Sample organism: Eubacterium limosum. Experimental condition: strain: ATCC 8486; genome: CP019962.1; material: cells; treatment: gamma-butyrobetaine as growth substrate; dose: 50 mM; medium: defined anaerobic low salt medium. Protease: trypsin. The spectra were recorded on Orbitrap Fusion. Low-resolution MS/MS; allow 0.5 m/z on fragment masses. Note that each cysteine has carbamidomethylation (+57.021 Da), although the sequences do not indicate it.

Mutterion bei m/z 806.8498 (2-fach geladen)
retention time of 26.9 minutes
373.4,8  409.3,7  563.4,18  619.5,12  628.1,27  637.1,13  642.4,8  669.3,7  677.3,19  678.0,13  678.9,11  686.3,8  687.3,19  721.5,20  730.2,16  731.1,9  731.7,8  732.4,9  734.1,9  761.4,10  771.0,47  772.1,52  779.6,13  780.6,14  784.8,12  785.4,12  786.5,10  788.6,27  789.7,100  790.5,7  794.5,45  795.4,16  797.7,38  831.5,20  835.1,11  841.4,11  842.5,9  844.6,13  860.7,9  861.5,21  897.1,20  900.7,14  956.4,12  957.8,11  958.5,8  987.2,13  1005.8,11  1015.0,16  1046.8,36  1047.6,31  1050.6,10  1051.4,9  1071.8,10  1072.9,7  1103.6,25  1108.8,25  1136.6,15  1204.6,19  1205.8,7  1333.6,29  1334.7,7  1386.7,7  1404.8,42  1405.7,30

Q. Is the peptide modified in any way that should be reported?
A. No, none to report.

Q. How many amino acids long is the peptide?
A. Residues: 13.

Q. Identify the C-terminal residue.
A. K (lysine).

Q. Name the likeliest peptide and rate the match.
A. AHAETFDYDTWEK
ID confidence: near certain, 99%
Other candidates: none in contention

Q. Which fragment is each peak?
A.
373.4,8 [?]  409.3,7 [b4]  563.4,18 [y4]  619.5,12 [?]  628.1,27 [?]  637.1,13 [?]  642.4,8 [?]  669.3,7 [b11²⁺]  677.3,19 [?]  678.0,13 [?]  678.9,11 [?]  686.3,8 [?]  687.3,19 [?]  721.5,20 [?]  730.2,16 [?]  731.1,9 [?]  731.7,8 [?]  732.4,9 [?]  734.1,9 [b12²⁺]  761.4,10 [?]  771.0,47 [?]  772.1,52 [?]  779.6,13 [?]  780.6,14 [?]  784.8,12 [?]  785.4,12 [?]  786.5,10 [?]  788.6,27 [?]  789.7,100 [?]  790.5,7 [?]  794.5,45 [?]  795.4,16 [?]  797.7,38 [p-H2O²⁺]  831.5,20 [?]  835.1,11 [?]  841.4,11 [y6]  842.5,9 [?]  844.6,13 [?]  860.7,9 [?]  861.5,21 [?]  897.1,20 [?]  900.7,14 [?]  956.4,12 [y7]  957.8,11 [?]  958.5,8 [?]  987.2,13 [?]  1005.8,11 [?]  1015.0,16 [?]  1046.8,36 [?]  1047.6,31 [?]  1050.6,10 [b9]  1051.4,9 [?]  1071.8,10 [?]  1072.9,7 [?]  1103.6,25 [y8]  1108.8,25 [?]  1136.6,15 [?]  1204.6,19 [y9]  1205.8,7 [?]  1333.6,29 [y10]  1334.7,7 [y10 iso1]  1386.7,7 [y11-H2O]  1404.8,42 [y11]  1405.7,30 [y11 iso1]

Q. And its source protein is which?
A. Sn-glycerol-1-phosphate dehydrogenase (PTZ04_00180, A0ABT5UIC9), residues 330 to 342; number of other genes with the same peptide: 2.

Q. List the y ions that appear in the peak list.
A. y4, y6, y7, y8, y9, y10 and y11.

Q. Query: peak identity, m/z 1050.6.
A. m/z 1050.6, ion b9, the first 9 residues (AHAETFDYD), charge 1+.

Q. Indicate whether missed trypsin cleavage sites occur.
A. Zero.